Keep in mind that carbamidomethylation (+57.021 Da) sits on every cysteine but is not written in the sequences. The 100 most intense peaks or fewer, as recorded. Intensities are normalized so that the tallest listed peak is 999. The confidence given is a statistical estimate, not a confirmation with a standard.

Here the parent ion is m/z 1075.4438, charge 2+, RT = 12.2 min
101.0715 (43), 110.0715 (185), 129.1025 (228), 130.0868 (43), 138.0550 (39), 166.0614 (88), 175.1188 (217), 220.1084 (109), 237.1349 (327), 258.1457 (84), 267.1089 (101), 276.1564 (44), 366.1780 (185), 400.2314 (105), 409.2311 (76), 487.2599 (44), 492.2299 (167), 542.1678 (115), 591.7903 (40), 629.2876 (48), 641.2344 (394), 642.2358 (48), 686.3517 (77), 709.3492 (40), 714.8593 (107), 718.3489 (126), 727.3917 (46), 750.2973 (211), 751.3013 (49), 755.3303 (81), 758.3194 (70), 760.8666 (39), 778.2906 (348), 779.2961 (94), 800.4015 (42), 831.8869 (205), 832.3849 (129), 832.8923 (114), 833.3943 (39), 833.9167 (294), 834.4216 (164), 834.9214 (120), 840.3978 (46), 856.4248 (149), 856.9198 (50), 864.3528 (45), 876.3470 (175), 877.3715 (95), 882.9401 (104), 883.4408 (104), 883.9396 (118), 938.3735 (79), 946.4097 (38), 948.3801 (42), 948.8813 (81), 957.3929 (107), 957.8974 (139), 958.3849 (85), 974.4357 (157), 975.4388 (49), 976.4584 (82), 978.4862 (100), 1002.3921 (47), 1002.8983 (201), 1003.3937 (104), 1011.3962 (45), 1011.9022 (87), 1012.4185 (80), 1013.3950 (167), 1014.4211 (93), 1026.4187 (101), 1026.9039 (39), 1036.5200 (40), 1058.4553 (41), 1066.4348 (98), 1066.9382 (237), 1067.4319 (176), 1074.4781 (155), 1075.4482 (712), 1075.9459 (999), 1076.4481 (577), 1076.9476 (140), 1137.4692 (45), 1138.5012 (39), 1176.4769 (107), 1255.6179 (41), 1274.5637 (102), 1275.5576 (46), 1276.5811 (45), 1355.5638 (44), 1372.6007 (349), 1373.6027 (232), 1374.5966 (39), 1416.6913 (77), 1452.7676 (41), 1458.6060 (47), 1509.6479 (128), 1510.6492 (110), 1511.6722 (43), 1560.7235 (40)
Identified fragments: y2 +EK (276.1564), y4 +SE (492.2299), y5 +H (629.2876), y7 +SC (876.3470), y8 +H (1013.3950), y9 +Y (1176.4769), y11 +PV (1372.6007), y12 +H (1509.6479), y12 2+ (755.3303), y15 2+ +ECD (957.3929), b2 +VH (237.1349), b3 +E (366.1780), b5 +CD (641.2344), b6 +H (778.2906), b9 +PVY (1137.4692), b16 2+ (1002.3921), y1-H2O (129.1025), y1-NH3 (130.0868), y2-H2O (258.1457), y11-NH3 (1355.5638), y15-H2O 2+ (948.3801), y15-NH3 2+ (948.8813), b14-H2O 2+ (864.3528), a6 (750.2973), p-H2O 2+ (1066.4348), p-NH3 2+ (1066.9382), p 2+ (1075.4482), int HE (267.1089), int HECD (542.1678), imm. H (110.0715), b5 iso1 (642.2358), a6 iso1 (751.3013), b6 iso1 (779.2961), y15 2+ iso1 (957.8974), p-NH3 2+ iso1 (1067.4319), p 2+ iso1 (1075.9459), p 2+ iso2 (1076.4481), p 2+ iso3 (1076.9476), y11 iso1 (1373.6027), y11 iso2 (1374.5966), y12 iso1 (1510.6492)
Likeliest peptide: VHECDHPVYHSCHSEEK [high, 99%]
Molecular formula: C89H128N28O31S2 | Monoisotopic mass: 2148.8742 Da | Precursor mass error: -0.5 ppm | Matched intensity: 60% | Backbone bonds with an ion: 11 of 16

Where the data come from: Sample from Homo sapiens. Recorded for this sample: run type: fraction series; strain: MHCC97H; material: cells; health: hepatocellular carcinoma; method: Q Exactive, data-dependent LC-MS/MS. For these spectra the fragmentation method was HCD.